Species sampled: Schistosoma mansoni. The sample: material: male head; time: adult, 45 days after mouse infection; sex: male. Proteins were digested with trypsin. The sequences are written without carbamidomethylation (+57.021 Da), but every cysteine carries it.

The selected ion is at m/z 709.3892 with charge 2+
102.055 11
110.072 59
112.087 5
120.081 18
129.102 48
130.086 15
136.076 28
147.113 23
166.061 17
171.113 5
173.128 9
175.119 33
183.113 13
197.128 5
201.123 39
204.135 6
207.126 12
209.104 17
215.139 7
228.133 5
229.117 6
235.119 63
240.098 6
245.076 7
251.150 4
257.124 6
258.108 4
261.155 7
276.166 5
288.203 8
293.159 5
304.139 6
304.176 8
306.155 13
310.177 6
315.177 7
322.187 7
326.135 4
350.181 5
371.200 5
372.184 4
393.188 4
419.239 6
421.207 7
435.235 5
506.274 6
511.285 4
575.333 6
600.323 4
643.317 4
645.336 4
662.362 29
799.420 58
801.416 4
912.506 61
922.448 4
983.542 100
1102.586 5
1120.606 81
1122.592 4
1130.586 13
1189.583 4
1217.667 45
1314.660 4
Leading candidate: LSPHALHSWITR
How sure: very strong
Other possibilities: none close
Modifications: none; Molecular formula: C65H100N20O16; Calculated mass: 1416.7626 Da; Error: +0.9 ppm; Explained intensity: 68%; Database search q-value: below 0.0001; Protein: Proteasome subunit beta (G4LYE6); Order not shown by the fragments: L1-S2, W9-I10
Peak labels: 110.072 imm(H); 112.087 imm(R-NH3); 173.128 a2; 175.119 y1; 183.113 b2-H2O; 197.128 IT-H2O internal; 201.123 b2; 209.104 HA internal; 215.139 IT internal; 235.119 PH internal; 251.150 LH internal; 276.166 y2; 306.155 PHA internal; 322.187 HAL internal; 393.188 SPHA internal; 419.239 PHAL internal; 435.235 b4; 506.274 b5; 575.333 y4; 600.323 y10-H2O++; 645.336 y5-NH3; 662.362 y5; 799.420 y6; 912.506 y7; 983.542 y8; 1102.586 y9-H2O; 1120.606 y9; 1217.667 y10